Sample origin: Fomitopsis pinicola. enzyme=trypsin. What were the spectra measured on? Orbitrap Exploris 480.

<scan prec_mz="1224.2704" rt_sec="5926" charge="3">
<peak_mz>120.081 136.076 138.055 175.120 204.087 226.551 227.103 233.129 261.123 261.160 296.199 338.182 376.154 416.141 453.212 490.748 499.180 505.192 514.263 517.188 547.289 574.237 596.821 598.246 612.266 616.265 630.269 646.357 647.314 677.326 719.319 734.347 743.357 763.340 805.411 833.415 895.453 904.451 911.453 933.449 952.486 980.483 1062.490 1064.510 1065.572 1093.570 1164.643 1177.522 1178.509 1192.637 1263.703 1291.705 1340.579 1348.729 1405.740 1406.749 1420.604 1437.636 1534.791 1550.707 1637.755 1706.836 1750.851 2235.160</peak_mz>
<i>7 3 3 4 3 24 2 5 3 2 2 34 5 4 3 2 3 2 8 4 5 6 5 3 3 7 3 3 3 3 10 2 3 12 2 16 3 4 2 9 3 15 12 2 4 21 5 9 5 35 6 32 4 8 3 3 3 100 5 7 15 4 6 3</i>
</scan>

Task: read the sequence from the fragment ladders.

The precursor at m/z 1224.2704, charge 3+, has a neutral mass of 3669.789 Da.

Take water plus a proton (19.018) as the start and read the y series from the C-terminus:
y1 175.120: +156.102 = R
y2 338.182: +163.062 = Y
y3 453.212: +115.030 = D
y4 616.265: +163.053 = Y
y5 763.340: +147.075 = F
y7 933.449: +170.109 = a gap, perhaps A + V, or G + L/I
y8 1062.490: +129.041 = E
y9 1177.522: +115.032 = D
y10 1340.579: +163.057 = Y
y11 1437.636: +97.057 = P
y12 1550.707: +113.071 = L/I
y13 1637.755: +87.048 = S
y14 1750.851: +113.096 = L/I
Whole peptide (MH+) minus the last y ion: 1919.95 = a gap, not read here

b-ion ladder, read starting at the N-terminus, from a single proton (1.007):
b 514.263: +513.256 = a gap, not read here
b 677.326: +163.063 = Y
b 734.347: +57.021 = G
b 833.415: +99.068 = V
b 980.483: +147.068 = F
b 1093.570: +113.087 = L/I
b 1192.637: +99.067 = V
b 1291.705: +99.068 = V
b 1348.729: +57.024 = G
b 1405.740: +57.011 = G
b 1534.791: +129.051 = E
b 1706.836: +172.045 = a gap, perhaps D + G

Across the two ladders, b 1706.836 to the complement of y 1750.851: 214.12 = a gap, perhaps L/I + T

So far the sequence reads <513.256>YGVFLVVGGE<172.045><214.12>LSLPYDE<170.109>FYDYR, with masses in place of the unread parts. L is written for L/I.

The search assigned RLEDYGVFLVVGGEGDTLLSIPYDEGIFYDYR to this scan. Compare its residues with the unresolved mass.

- RLED: calculated 513.255, observed 513.256
- GD: calculated 172.048, observed 172.045
- TL: calculated 214.132, observed 214.12
- GI: calculated 170.106, observed 170.109
Calculated mass 3669.788 Da; observed 3669.789 Da.

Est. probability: 99%
Fragment ions:
m/z 120.081: immonium F
m/z 136.076: immonium Y
m/z 175.120: y1
m/z 233.129: int(PY-CO)
m/z 261.123: int(PY)
m/z 261.160: int(FL)
m/z 338.182: y2
m/z 453.212: y3
m/z 490.748: b8 2+
m/z 505.192: int(PYDE)
m/z 514.263: b4
m/z 547.289: b9 2+
m/z 596.821: b10 2+
m/z 616.265: y4
m/z 646.357: b11 2+
m/z 677.326: b5
m/z 719.319: y11 2+
m/z 734.347: b6
m/z 763.340: y5
m/z 833.415: b7
m/z 895.453: b17-H2O 2+
m/z 904.451: b17 2+
m/z 933.449: y7
m/z 952.486: b18-NH3 2+
m/z 980.483: b8
m/z 1062.490: y8
m/z 1065.572: a9
m/z 1093.570: b9
m/z 1164.643: a10
m/z 1177.522: y9
m/z 1192.637: b10
m/z 1263.703: a11
m/z 1291.705: b11
m/z 1340.579: y10
m/z 1348.729: b12
m/z 1405.740: b13
m/z 1406.749: b13 isotope
m/z 1420.604: y11-NH3
m/z 1437.636: y11
m/z 1534.791: b14
m/z 1550.707: y12
m/z 1637.755: y13
m/z 1706.836: b16
m/z 1750.851: y14